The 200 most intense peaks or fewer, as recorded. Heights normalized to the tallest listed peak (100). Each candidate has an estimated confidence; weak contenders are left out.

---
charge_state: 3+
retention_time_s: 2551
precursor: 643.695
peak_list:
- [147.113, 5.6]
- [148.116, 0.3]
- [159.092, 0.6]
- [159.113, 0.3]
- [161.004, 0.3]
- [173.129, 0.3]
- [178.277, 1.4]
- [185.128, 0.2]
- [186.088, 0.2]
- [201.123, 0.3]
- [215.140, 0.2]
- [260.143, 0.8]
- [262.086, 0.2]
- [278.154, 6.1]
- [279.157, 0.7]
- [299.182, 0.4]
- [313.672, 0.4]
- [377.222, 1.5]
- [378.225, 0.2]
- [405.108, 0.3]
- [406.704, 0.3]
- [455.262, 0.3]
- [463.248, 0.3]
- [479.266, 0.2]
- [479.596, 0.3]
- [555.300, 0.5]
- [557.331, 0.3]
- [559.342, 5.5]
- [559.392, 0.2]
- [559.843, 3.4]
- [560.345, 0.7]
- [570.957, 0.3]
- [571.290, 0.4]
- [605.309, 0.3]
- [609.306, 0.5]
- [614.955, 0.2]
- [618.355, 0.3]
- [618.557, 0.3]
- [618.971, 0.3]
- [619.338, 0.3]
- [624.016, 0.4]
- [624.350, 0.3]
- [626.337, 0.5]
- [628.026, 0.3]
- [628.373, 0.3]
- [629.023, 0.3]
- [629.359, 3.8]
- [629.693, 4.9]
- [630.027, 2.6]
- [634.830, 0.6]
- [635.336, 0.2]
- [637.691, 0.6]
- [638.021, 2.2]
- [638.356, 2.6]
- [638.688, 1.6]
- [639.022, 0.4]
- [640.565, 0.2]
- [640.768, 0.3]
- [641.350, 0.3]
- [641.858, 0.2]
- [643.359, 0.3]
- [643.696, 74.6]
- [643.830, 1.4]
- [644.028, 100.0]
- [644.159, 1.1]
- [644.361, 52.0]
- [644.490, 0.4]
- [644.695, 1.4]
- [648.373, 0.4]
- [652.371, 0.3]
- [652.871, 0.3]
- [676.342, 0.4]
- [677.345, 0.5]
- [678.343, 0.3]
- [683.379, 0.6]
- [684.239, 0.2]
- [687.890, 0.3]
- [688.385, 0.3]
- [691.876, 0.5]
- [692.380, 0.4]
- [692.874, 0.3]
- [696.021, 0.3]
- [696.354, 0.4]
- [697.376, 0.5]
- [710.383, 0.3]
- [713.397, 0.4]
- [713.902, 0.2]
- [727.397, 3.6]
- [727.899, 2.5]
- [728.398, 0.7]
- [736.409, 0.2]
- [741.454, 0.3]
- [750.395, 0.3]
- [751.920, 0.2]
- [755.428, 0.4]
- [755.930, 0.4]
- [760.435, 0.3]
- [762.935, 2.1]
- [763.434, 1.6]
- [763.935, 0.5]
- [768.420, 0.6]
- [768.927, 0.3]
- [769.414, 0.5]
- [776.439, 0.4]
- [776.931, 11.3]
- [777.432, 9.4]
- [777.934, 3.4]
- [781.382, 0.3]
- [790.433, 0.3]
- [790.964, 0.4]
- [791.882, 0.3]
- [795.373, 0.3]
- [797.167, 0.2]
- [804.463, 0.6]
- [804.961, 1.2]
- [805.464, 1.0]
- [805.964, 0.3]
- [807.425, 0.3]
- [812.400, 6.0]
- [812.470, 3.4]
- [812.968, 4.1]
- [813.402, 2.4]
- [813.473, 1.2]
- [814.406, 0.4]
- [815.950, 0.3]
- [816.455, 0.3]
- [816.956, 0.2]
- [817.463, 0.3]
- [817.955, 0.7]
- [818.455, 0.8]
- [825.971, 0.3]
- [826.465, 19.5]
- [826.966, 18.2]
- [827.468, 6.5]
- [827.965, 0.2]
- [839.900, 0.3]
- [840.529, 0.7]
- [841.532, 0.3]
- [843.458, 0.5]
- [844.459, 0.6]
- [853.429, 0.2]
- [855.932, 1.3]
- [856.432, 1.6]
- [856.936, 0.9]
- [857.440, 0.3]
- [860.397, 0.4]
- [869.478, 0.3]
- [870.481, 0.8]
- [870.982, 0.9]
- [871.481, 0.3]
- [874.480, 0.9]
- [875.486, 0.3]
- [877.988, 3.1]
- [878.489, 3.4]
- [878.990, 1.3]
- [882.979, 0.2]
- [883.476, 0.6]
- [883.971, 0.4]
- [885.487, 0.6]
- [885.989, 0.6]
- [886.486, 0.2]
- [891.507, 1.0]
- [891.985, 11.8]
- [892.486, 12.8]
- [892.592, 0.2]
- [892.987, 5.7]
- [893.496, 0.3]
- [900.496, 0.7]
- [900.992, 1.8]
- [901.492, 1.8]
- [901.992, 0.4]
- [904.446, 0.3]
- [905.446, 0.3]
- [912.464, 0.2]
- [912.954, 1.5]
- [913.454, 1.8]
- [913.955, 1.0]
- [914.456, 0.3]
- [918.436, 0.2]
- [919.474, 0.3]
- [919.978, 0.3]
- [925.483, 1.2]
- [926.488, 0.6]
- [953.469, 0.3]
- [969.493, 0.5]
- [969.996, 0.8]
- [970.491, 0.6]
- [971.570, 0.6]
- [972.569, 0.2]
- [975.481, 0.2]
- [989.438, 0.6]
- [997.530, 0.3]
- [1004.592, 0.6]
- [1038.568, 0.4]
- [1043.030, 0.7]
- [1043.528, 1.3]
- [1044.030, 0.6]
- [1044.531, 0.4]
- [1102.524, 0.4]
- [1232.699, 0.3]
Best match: (+43.01)-VRQQAADLISRTAVVMK
Probability correct: 55%
Peaks accounted for: 147.113 [y1], 148.116 [y1 M+1], 173.129 [internal-IS-28], 201.123 [internal-IS], 260.143 [y2-18], 278.154 [y2], 279.157 [y2 M+1], 299.182 [b2], 313.672 [b5^2], 377.222 [y3], 378.225 [y3 M+1], 406.704 [b7^2], 463.248 [b8^2], 555.300 [b4], 559.342 [y10^2], 559.843 [y10^2 M+1], 560.345 [y10^2 M+2], 609.306 [b5-17], 626.337 [b5], 637.691 [precursor-18^3], 638.021 [precursor-17^3], 638.356 [precursor-17^3 M+1], 638.688 [precursor-17^3 M+2], 639.022 [precursor-17^3 M+3], 641.350 [b11^2], 641.858 [b11^2 M+1], 643.696 [precursor^3], 644.028 [precursor^3 M+1], 644.361 [precursor^3 M+2], 644.695 [precursor^3 M+3], 648.373 [y6], 652.371 [y12^2], 652.871 [y12^2 M+1], 687.890 [y13^2], 691.876 [b12^2], 692.380 [b12^2 M+1], 697.376 [b6], 727.397 [b13^2], 727.899 [b13^2 M+1], 728.398 [b13^2 M+2], 751.920 [y14^2], 768.420 [b14-17^2], 768.927 [b14-17^2 M+1], 776.931 [b14^2], 777.432 [b14^2 M+1], 777.934 [b14^2 M+2], 795.373 [b7-17], 812.400 [b7], 813.402 [b7 M+1], 814.406 [b7 M+2], 815.950 [y15^2], 816.455 [y15^2 M+1], 816.956 [y15^2 M+2], 817.463 [y15^2 M+3], 817.955 [b15-17^2], 818.455 [b15-17^2 M+1], 826.465 [b15^2], 826.966 [b15^2 M+1], 827.468 [b15^2 M+2], 827.965 [b15^2 M+3], 874.480 [y8-17], 875.486 [y8-17 M+1], 882.979 [b16-18^2], 883.476 [b16-17^2], 883.971 [b16-17^2 M+1], 885.487 [y16-17^2], 885.989 [y16-17^2 M+1], 886.486 [y16-17^2 M+2], 891.507 [y8], 891.985 [b16^2], 892.486 [b16^2 M+1], 892.987 [b16^2 M+2], 893.496 [b16^2 M+3], 925.483 [b8], 926.488 [b8 M+1], 1004.592 [y9], 1038.568 [b9], 1232.699 [y11]

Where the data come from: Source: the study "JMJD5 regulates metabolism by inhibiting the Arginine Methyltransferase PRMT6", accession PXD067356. Organisms in this study: Homo sapiens and Mus musculus. Proteins were digested with trypsin. For these measurements the instrument was Orbitrap Fusion Lumos and fragmentation was done by HCD.